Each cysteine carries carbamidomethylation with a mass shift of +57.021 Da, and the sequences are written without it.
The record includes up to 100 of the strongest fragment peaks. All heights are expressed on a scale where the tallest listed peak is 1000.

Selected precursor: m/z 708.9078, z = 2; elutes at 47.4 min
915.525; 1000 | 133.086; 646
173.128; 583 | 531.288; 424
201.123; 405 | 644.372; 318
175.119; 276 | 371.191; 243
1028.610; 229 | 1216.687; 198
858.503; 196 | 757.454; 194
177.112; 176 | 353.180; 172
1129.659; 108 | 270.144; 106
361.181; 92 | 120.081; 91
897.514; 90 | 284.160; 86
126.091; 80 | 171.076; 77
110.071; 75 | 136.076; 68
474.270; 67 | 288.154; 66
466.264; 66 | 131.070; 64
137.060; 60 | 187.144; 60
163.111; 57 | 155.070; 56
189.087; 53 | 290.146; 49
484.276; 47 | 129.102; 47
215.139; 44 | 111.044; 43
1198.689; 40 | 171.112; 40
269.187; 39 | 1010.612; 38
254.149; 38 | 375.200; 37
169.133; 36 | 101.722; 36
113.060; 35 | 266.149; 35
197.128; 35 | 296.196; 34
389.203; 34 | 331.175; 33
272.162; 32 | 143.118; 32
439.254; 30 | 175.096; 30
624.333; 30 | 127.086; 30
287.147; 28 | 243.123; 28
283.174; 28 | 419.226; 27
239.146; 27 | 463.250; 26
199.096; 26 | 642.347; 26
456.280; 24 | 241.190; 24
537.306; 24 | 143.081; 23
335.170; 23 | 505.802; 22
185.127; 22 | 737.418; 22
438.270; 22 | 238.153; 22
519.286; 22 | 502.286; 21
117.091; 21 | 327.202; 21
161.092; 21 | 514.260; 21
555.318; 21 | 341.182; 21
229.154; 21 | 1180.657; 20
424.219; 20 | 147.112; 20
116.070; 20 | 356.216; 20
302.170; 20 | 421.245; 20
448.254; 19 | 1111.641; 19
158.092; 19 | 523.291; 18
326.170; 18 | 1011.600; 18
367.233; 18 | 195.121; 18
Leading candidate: SLSTLGTLLGLADR [0.99]
Modifications: none | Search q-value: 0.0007 | From protein: 5-methyltetrahydropteroyltriglutamate--homocysteine methyltransferase (metE, Q93J59) | Location: 315-328 | Species: Streptomyces coelicolor | Observed mass: 1415.801 Da
Ions assigned: 915.525 -> y9, 173.128 -> a2, 531.288 -> y5, 201.123 -> b2, 644.372 -> y6, 175.119 -> y1, 371.191 -> b4-H2O, 1028.610 -> y10, 1216.687 -> y12, 858.503 -> y8, 757.454 -> y7, 1129.659 -> y11, 270.144 -> b3-H2O, 361.181 -> y3, 897.514 -> y9-H2O, 284.160 -> internal-LST-H2O, 171.076 -> internal-ST-H2O, 474.270 -> y4, 288.154 -> b3, 187.144 -> internal-TL-CO, 189.087 -> internal-ST, 290.146 -> y2, 484.276 -> b5-H2O, 215.139 -> internal-TL, 171.112 -> internal-LG, 254.149 -> internal-TLG-H2O, 197.128 -> internal-TL-H2O, 389.203 -> b4, 272.162 -> internal-TLG, 143.118 -> internal-LG-CO, 642.347 -> b7-H2O, 505.802 -> y10-H2O^2+, 185.127 -> internal-LA, 502.286 -> b5, 161.092 -> internal-ST-CO, 514.260 -> y5-NH3, 302.170 -> internal-LST, 421.245 -> y8-NH3^2+, 1111.641 -> y11-H2O, 158.092 -> y1-NH3

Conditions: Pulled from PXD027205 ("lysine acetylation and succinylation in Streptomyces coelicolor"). The sample is from Streptomyces coelicolor. Mycelium from TSB with 50 mM glucose was lysed in urea buffer with deacetylase inhibitors, TCA-precipitated and trypsin-digested. Acetyl- or succinyl-lysine peptides were enriched with antibody beads and run by nanoLC-MS/MS, data-dependent top 20, on a Q Exactive Orbitrap. Protease used: trypsin. MS/MS on Q Exactive HF-X, fragmentation by HCD.